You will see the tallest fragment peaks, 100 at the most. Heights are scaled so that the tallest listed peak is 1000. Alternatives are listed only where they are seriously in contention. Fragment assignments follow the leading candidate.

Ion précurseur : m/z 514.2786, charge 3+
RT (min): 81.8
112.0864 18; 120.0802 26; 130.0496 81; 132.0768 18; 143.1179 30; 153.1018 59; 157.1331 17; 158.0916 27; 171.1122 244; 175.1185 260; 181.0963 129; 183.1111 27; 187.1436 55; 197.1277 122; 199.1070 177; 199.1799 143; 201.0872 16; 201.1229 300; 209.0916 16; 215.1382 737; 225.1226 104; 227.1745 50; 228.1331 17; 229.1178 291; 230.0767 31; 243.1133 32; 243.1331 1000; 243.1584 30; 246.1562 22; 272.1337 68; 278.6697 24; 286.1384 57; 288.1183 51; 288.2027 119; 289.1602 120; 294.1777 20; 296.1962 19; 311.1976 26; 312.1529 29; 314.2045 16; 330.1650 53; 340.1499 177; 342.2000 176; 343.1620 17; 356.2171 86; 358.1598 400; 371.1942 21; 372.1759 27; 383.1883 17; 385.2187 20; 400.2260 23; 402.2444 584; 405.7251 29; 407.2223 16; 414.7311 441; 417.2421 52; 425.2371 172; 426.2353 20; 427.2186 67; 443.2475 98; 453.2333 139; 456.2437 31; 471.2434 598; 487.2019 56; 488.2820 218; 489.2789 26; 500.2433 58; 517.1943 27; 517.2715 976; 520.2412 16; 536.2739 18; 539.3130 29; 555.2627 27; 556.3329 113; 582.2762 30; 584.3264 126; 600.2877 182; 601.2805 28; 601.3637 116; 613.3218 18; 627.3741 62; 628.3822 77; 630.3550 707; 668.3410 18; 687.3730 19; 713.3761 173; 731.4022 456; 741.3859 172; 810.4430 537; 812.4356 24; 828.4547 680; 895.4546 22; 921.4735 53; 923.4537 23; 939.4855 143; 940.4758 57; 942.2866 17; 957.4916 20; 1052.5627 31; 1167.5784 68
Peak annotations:
175.1185: y1 +R
289.1602: y2 +N
402.2444: y3 +L
517.2715: y4 +D
630.3550: y5 +I
731.4022: y6 +T
828.4547: y7 +P
414.7311: y7^2
957.4916: y8 +E
243.1331: b2 +IE
356.2171: b3 +L
471.2434: b4 +D
584.3264: b5 +I
713.3761: b6 +E
158.0916: y1-NH3
272.1337: y2-NH3
385.2187: y3-NH3
500.2433: y4-NH3
810.4430: y7-H2O
405.7251: y7-H2O^2
939.4855: y8-H2O
940.4758: y8-NH3
1052.5627: y9-H2O
225.1226: b2-H2O
453.2333: b4-H2O
215.1382: a2
443.2475: a4
556.3329: a5
171.1122: internal PT-CO
181.0963: internal PT-H2O
199.1070: internal PT
201.1229: internal LD-CO
228.1331: internal LN
229.1178: internal LD
312.1529: internal TID-H2O
330.1650: internal TID
340.1499: internal ELD-H2O
342.2000: internal LDI
343.1620: internal DLN
358.1598: internal ELD
427.2186: internal PTID
456.2437: internal IDLN
112.0864: imm(R-NH3)
Best candidate: IELDIEPTIDLNR, confident, 99%
Matched intensity: 79%; Backbone bonds with an ion: 11 of 12; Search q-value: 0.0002

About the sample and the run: Taxon: Homo sapiens. Protease for the digest: trypsin. The fragmentation method was HCD, and the measurements were made on Q Exactive.